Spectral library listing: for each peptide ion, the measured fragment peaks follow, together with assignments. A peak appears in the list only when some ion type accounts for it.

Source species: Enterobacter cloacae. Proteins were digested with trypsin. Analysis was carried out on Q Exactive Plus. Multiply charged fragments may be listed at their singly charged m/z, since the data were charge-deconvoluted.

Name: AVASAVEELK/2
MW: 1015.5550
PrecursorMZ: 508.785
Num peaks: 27
72.082 342 immonium V
84.082 26 immonium K-NH3
86.097 125 immonium L/I
129.103 37 y1-H2O
131.082 35 internal AS-CO
143.118 999 a2
147.113 45 y1
159.077 54 internal AS
171.113 544 b2
212.104 29 internal ASA-H2O
230.115 21 internal ASA
242.150 48 b3
258.145 22 internal VAS
260.198 79 y2
300.154 21 internal AVE
301.188 28 a4
311.171 24 b4-H2O
329.182 34 b4
358.160 41 internal VEE
371.230 44 y3-H2O
389.240 55 y3
518.284 102 y4
617.350 111 y5
688.389 138 y6
775.420 269 y7
828.448 40 y8-H2O
846.459 683 y8
Reliability: 0.99

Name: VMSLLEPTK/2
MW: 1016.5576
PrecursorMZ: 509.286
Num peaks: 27
72.082 726 immonium V
74.061 65 immonium T
84.045 64 immonium E-H2O
84.082 130 immonium K-NH3
86.097 999 immonium L/I
102.055 58 immonium E
104.053 138 immonium M
129.103 176 y1-H2O
147.113 99 y1
173.129 134 internal SL-CO
199.108 46 internal PT
201.124 115 internal SL
203.122 859 a2
231.116 210 b2
243.133 52 internal LE
248.160 51 y2
314.207 51 internal SLL
318.147 49 b3
327.204 69 y3-H2O
345.214 858 y3
456.245 135 y4-H2O
474.258 106 y4
587.342 210 y5
700.425 96 y6
787.457 919 y7
900.485 67 y8-H2O
918.496 176 y8
Reliability: 0.99

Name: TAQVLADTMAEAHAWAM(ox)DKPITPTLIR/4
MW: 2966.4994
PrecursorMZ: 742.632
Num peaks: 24
213.160 72 internal VL
228.135 87 internal QV
301.151 333 b3
400.221 126 b4
455.790 76 y8^2+
700.439 169 y6
910.575 999 y8
1038.672 142 y9
1192.595 64 y21^2+
1371.777 89 y12
1628.884 131 y14
1765.944 190 y15
1836.987 198 y16
1902.031 87 y17-CH4SO
1966.025 221 y17
1973.075 139 y18-CH4SO
2037.066 407 y18
2168.117 328 y19
2269.154 327 y20
2384.183 301 y21
2455.218 840 y22
2568.300 598 y23
2667.376 121 y24
2777.418 305 y25-H2O
Reliability: 0.98

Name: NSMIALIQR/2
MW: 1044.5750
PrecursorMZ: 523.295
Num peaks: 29
86.097 189 immonium L/I
87.056 68 a1
104.054 428 immonium M
174.088 201 a2
175.120 111 y1
184.073 44 b2-H2O
185.129 28 internal IA
191.086 33 internal SM-CO
202.083 270 b2
217.138 96 internal MI-CO
219.080 34 internal SM
242.151 22 internal IQ
245.133 23 internal MI
286.152 58 y2-NH3
298.213 31 internal IAL
303.178 59 y2
305.128 49 a3
315.113 127 b3-H2O
316.095 64 b3-NH3
333.124 316 b3
399.235 36 y3-NH3
416.263 147 y3
446.210 17 b4
517.243 17 b5
529.348 274 y4
600.385 999 y5
713.469 793 y6
844.509 380 y7
931.540 49 y8
Reliability: 0.99